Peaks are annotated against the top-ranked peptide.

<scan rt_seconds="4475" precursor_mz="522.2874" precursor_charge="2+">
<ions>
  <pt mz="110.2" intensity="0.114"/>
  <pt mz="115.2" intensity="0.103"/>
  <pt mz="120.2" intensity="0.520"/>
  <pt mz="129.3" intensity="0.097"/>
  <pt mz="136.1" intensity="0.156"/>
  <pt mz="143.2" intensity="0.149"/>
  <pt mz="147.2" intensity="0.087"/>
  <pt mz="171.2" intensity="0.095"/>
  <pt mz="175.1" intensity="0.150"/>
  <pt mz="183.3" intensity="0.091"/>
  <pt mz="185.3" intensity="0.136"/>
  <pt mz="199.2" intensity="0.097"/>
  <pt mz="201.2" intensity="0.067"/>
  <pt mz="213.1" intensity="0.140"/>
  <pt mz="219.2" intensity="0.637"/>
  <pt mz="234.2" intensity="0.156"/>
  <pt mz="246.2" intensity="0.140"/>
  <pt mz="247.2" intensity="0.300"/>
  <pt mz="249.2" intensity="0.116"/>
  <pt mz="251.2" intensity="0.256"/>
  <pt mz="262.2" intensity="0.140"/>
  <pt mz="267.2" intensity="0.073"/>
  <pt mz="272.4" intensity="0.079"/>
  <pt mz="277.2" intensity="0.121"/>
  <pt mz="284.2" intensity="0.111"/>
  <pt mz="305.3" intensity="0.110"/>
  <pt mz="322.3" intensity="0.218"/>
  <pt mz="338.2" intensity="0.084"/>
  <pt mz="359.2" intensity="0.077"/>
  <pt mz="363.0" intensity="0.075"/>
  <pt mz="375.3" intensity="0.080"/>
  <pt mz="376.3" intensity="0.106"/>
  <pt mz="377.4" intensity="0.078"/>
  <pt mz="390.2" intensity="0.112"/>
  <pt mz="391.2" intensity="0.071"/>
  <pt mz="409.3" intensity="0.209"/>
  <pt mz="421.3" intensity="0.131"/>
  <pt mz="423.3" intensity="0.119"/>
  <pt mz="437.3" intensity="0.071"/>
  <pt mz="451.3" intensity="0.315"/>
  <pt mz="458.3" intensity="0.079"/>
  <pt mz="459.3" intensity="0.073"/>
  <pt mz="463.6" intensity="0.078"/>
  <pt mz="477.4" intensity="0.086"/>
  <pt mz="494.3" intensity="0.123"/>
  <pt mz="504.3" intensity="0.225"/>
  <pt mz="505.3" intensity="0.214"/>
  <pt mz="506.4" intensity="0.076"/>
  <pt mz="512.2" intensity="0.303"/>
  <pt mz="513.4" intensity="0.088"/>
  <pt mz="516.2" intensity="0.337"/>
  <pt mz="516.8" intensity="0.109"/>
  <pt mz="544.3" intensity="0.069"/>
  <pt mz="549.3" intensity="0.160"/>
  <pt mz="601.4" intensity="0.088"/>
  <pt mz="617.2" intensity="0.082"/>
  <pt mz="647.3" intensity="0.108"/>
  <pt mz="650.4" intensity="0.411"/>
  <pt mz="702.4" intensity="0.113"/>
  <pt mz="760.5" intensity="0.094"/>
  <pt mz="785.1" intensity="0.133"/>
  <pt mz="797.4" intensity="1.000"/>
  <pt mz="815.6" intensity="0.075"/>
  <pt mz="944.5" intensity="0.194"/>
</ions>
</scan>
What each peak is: y(1) +R at 175.1; y(2) +F at 322.3; y(3) +V at 421.3; y(4) +Q at 549.3; y(5) +T at 650.4; y(6) +F at 797.4; y(7) +F at 944.5; b(2) +VF at 247.2; b(3)-H2O at 376.3; b(4)-H2O at 477.4; a(2) at 219.2; Imm-F at 120.2
Candidate: VFFTQVFR
Posterior probability: 99%
Could also be: -
Modifications: none | Molecular formula: C52H74N12O11 | Calculated monoisotopic mass: 1042.5600 Da | Share of listed intensity explained: 38% | Order not shown by the fragments: none

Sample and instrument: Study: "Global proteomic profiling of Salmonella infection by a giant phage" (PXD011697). Biological source: Salmonella phage SPN3US. Recorded for this sample: material: cells; medium: M9CA medium with glucose. The proteins were cleaved with trypsin. Tandem mass spectra were obtained on Orbitrap Fusion Lumos. Expect fragment mass errors of up to 0.5 m/z.